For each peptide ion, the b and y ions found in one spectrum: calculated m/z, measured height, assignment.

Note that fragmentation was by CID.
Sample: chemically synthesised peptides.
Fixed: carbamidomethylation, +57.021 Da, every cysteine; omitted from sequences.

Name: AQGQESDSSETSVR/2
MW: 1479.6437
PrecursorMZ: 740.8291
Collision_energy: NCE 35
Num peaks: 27
257.124 4 b3
274.187 8 y2
361.219 23 y3
383.190 1 y7²⁺
385.183 9 b4
462.267 38 y4
514.226 19 b5
548.741 3 y10²⁺
591.310 17 y5
601.258 6 b6
612.771 3 y11²⁺
641.281 31 y12²⁺
678.342 33 y6
705.311 15 y13²⁺
716.285 21 b7
765.374 46 y7
803.317 6 b8
880.401 43 y8
890.349 5 b9
967.433 100 y9
1019.391 12 b10
1096.475 65 y10
1120.439 9 b11
1207.471 6 b12
1224.534 7 y11
1281.555 71 y12
1306.539 6 b13

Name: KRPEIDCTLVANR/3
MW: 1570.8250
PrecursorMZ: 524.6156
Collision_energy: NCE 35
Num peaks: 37
175.119 3 y1
230.137 2 y4²⁺
256.153 1 b4²⁺
285.203 5 b2
286.679 3 y5²⁺
289.162 5 y2
312.695 2 b5²⁺
337.203 2 y6²⁺
360.199 49 y3
370.208 24 b6²⁺
382.256 1 b3
417.219 10 y7²⁺
450.224 16 b7²⁺
459.267 100 y4
474.732 2 y8²⁺
500.748 19 b8²⁺
511.299 5 b4
531.274 1 y9²⁺
557.290 46 b9²⁺
572.352 43 y5
606.824 26 b10²⁺
624.383 8 b5
642.342 8 b11²⁺
644.322 6 y11²⁺
673.399 22 y6
699.364 4 b12²⁺
722.372 17 y12²⁺
739.410 12 b6
833.430 13 y7
899.440 2 b7
948.457 2 y8
1000.488 3 b8
1061.541 1 y9
1113.572 1 b9
1190.583 1 y10
1212.641 1 b10
1283.678 1 b11

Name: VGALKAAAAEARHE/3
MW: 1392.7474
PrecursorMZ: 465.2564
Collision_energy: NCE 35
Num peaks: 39
143.063 1 y2²⁺
148.060 6 y1
157.097 9 b2
221.114 1 y3²⁺
228.134 13 b3
235.160 1 b5²⁺
256.632 27 y4²⁺
285.119 7 y2
306.197 1 b7²⁺
321.154 9 y5²⁺
341.218 7 b4
356.672 19 y6²⁺
377.235 3 b9²⁺
392.191 12 y7²⁺
427.709 8 y8²⁺
441.220 15 y3
463.228 1 y9²⁺
469.313 1 b5
477.274 1 b11²⁺
512.258 45 y4
527.275 39 y10²⁺
540.350 4 b6
555.325 12 b12²⁺
583.817 33 y11²⁺
611.388 12 b7
619.336 35 y12²⁺
623.854 36 b13²⁺
641.300 34 y5
647.847 100 y13²⁺
682.425 19 b8
712.337 15 y6
753.462 12 b9
783.374 10 y7
854.411 6 y8
882.504 9 b10
925.449 6 y9
953.541 1 b11
1053.544 1 y10
1109.643 1 b12

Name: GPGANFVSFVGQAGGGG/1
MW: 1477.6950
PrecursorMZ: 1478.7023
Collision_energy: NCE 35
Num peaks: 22
446.199 2 y6
503.221 9 y7
544.251 17 b6
602.289 15 y8
643.320 24 b7
730.352 20 b8
749.358 25 y9
836.390 76 y10
877.420 31 b9
935.458 13 y11
976.489 100 b10
1033.510 14 b11
1082.526 13 y12
1161.569 61 b12
1196.569 10 y13
1232.606 89 b13
1267.607 3 y14
1289.627 33 b14
1324.628 17 y15
1346.649 51 b15
1403.670 52 b16
1421.681 11 y16

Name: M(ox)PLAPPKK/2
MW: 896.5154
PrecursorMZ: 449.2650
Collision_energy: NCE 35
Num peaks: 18
147.113 14 y1
235.160 1 y4²⁺
245.095 35 b2
270.679 1 y5²⁺
275.208 6 y2
327.221 7 y6²⁺
358.180 48 b3
372.261 20 y3
375.747 6 y7²⁺
376.212 12 b7²⁺
429.217 78 b4
469.313 100 y4
526.269 7 b5
540.350 69 y5
623.322 6 b6
653.434 49 y6
750.487 16 y7
751.417 36 b7

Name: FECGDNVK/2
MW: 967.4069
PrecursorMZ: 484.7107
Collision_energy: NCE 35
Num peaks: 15
147.113 1 y1
238.129 1 y4²⁺
246.181 2 y2
277.118 36 b2
346.655 7 y6²⁺
360.224 4 y3
411.177 2 y7²⁺
437.149 12 b3
494.170 1 b4
532.273 22 y5
609.197 3 b5
692.303 100 y6
723.240 1 b6
821.346 5 y7
822.309 6 b7

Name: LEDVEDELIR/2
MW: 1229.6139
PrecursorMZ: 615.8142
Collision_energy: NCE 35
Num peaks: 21
175.119 2 y1
243.134 29 b2
288.203 10 y2
323.182 1 y5²⁺
358.161 25 b3
401.287 9 y3
437.237 1 y7²⁺
457.229 16 b4
494.751 2 y8²⁺
530.330 12 y4
559.272 3 y9²⁺
586.272 11 b5
645.357 31 y5
701.299 6 b6
774.399 72 y6
830.341 5 b7
873.468 22 y7
943.425 9 b8
988.495 100 y8
1056.510 11 b9
1117.537 5 y9

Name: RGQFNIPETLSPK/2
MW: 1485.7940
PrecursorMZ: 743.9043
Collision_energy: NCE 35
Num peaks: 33
214.130 1 b2
244.166 28 y2
331.198 19 y3
337.690 1 y6²⁺
342.188 1 b3
386.216 1 y7²⁺
407.222 1 b7²⁺
444.282 3 y4
471.743 3 b8²⁺
489.257 2 b4
499.779 1 y9²⁺
522.267 4 b9²⁺
545.329 22 y5
573.314 1 y10²⁺
603.300 8 b5
622.325 3 b11²⁺
637.343 1 y11²⁺
665.854 1 y12²⁺
670.852 1 b12²⁺
674.372 1 y6
716.384 75 b6
771.425 40 y7
813.437 2 b7
884.509 3 y8
942.479 39 b8
998.552 2 y9
1043.527 15 b9
1145.620 1 y10
1156.611 37 b10
1243.643 100 b11
1273.679 1 y11
1330.700 4 y12
1340.696 1 b12

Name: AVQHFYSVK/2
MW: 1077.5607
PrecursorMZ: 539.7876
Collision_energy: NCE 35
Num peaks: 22
171.113 8 b2
246.181 4 y2
292.153 1 b5²⁺
299.171 9 b3
322.176 1 y5²⁺
333.213 15 y3
373.685 1 b6²⁺
390.706 8 y6²⁺
417.201 1 b7²⁺
436.230 14 b4
454.735 29 y7²⁺
466.735 5 b8²⁺
496.277 28 y4
504.269 28 y8²⁺
583.299 16 b5
643.345 54 y5
746.362 18 b6
780.404 100 y6
833.394 12 b7
908.462 52 y7
932.462 18 b8
1007.531 1 y8

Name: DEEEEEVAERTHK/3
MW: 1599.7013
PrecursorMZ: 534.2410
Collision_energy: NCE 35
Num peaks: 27
193.113 1 y3²⁺
245.077 14 b2
271.164 1 y4²⁺
284.172 1 y2
335.685 1 y5²⁺
371.204 2 y6²⁺
374.119 3 b3
420.738 2 y7²⁺
485.259 5 y8²⁺
503.162 3 b4
541.320 3 y4
549.781 7 y9²⁺
614.302 18 y10²⁺
632.205 1 b5
670.363 22 y5
678.823 100 y11²⁺
727.805 1 b12²⁺
741.400 1 y6
743.344 1 y12²⁺
761.247 1 b6
840.469 1 y7
860.316 1 b7
931.353 1 b8
969.511 1 y8
1060.395 1 b9
1098.554 1 y9
1317.544 1 b11

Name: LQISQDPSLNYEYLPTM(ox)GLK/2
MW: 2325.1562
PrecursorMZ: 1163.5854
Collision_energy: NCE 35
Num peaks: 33
355.234 3 b3
442.266 2 b4
464.254 2 y4
565.301 2 y5
570.325 3 b5
615.807 1 y10²⁺
662.354 100 y6
672.829 1 y11²⁺
685.352 27 b6
775.438 32 y7
782.404 1 b7
821.413 8 y14²⁺
869.436 3 b8
878.927 3 y15²⁺
938.502 23 y8
982.520 15 b9
1067.544 19 y9
1096.563 8 b10
1107.043 2 y19²⁺
1230.608 19 y10
1259.627 10 b11
1344.650 35 y11
1388.669 9 b12
1457.734 9 y12
1544.766 5 y13
1551.733 16 b13
1641.819 93 y14
1664.817 55 b14
1756.846 23 y15
1761.869 1 b15
1862.917 1 b16
1884.905 3 y16
1971.937 6 y17

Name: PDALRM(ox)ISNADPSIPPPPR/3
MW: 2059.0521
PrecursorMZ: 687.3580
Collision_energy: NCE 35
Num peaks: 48
213.087 1 b2
233.642 1 y4²⁺
272.172 1 y2
282.169 16 y5²⁺
284.124 1 b3
338.711 3 y6²⁺
350.676 1 b6²⁺
369.224 4 y3
382.227 1 y7²⁺
397.208 1 b4
407.218 1 b7²⁺
430.753 12 y8²⁺
450.734 1 b8²⁺
466.277 5 y4
488.267 1 y9²⁺
507.755 2 b9²⁺
523.785 3 y10²⁺
543.274 4 b10²⁺
553.309 2 b5
563.330 88 y5
580.807 1 y11²⁺
600.788 29 b11²⁺
624.323 2 y12²⁺
649.314 70 b12²⁺
676.414 2 y6
680.865 100 y13²⁺
692.830 4 b13²⁺
700.345 1 b6
749.372 55 b14²⁺
754.382 1 y14²⁺
763.446 11 y7
797.898 2 b15²⁺
813.429 2 b7
832.433 1 y15²⁺
860.499 18 y8
900.461 1 b8
924.493 2 y17²⁺
943.477 6 b18²⁺
975.526 2 y9
1014.504 1 b9
1046.563 1 y10
1085.541 1 b10
1160.606 1 y11
1200.568 12 b11
1247.638 1 y12
1297.620 1 b12
1384.653 1 b13
1497.737 9 b14

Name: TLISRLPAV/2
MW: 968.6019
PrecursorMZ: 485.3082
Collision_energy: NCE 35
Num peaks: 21
189.123 1 y2
215.139 43 b2
278.184 1 y5²⁺
286.176 28 y3
286.182 28 b5²⁺
328.223 11 b3
342.724 1 b6²⁺
378.242 24 y7²⁺
391.250 7 b7²⁺
399.260 8 y4
415.255 2 b4
426.769 24 b8²⁺
434.784 2 y8²⁺
555.361 5 y5
571.356 8 b5
642.393 43 y6
684.440 39 b6
755.477 100 y7
781.493 1 b7
852.530 5 b8
868.561 1 y8

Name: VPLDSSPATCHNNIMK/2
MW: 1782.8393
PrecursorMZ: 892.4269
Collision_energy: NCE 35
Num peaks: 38
278.153 3 y2
310.213 1 b3
391.237 2 y3
425.239 11 b4
505.280 2 y4
509.234 1 y8²⁺
512.271 6 b5
583.269 4 b11²⁺
593.279 9 y10²⁺
599.304 5 b6
619.323 10 y5
640.290 4 b12²⁺
680.311 16 y12²⁺
696.356 3 b7
697.312 8 b13²⁺
737.824 26 y13²⁺
753.854 14 b14²⁺
756.382 11 y6
767.393 6 b8
794.366 18 y14²⁺
819.374 16 b15²⁺
842.893 64 y15²⁺
868.441 5 b9
916.413 13 y7
1017.460 17 y8
1028.472 2 b10
1088.498 5 y9
1165.531 8 b11
1185.550 100 y10
1272.582 24 y11
1279.574 4 b12
1359.614 22 y12
1393.616 3 b13
1474.641 10 y13
1506.701 13 b14
1587.725 9 y14
1637.741 4 b15
1684.778 1 y15